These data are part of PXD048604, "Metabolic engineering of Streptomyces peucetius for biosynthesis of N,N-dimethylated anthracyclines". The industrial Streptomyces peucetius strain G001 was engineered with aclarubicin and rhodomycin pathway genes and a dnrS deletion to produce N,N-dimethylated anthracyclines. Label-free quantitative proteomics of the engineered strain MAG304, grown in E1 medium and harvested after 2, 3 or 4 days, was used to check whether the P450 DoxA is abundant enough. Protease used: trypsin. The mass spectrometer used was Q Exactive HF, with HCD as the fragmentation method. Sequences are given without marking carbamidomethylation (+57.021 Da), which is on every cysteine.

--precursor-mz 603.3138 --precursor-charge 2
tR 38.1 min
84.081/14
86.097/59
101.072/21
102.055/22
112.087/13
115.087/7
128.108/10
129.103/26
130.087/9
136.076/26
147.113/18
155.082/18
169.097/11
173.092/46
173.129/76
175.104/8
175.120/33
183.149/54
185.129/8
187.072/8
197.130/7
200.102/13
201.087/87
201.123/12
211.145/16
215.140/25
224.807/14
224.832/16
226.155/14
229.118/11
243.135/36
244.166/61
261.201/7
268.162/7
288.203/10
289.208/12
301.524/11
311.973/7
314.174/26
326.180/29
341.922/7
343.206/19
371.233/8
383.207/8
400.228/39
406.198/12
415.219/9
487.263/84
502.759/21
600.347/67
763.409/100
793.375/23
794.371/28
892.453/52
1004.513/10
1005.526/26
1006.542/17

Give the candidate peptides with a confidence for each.
AELEYLSGPAR [99%]

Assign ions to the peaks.
763.409: y7
201.087: b2
487.263: y5
173.129: internal-LS-CO
600.347: y6
86.097: immonium L/I
892.453: y8
173.092: a2
400.228: y4
243.135: internal-EL
175.120: y1
326.180: y3-NH3
136.076: immonium Y
1005.526: y9
314.174: b3
215.140: internal-EL-CO
102.055: immonium E
343.206: y3
155.082: internal-GP
112.087: immonium R-NH3
406.198: internal-LEY
201.123: internal-LS
169.097: internal-PA
383.207: y4-NH3

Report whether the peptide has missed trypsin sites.
No missed sites.

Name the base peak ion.
The peak at m/z 763.409 belongs to y7, i.e. the last 7 residues (YLSGPAR), charge 1+.

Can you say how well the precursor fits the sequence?
Theoretical m/z = 603.3117, thus error = +3.5 ppm.

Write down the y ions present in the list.
y1, y3, y4, y5, y6, y7, y8 and y9.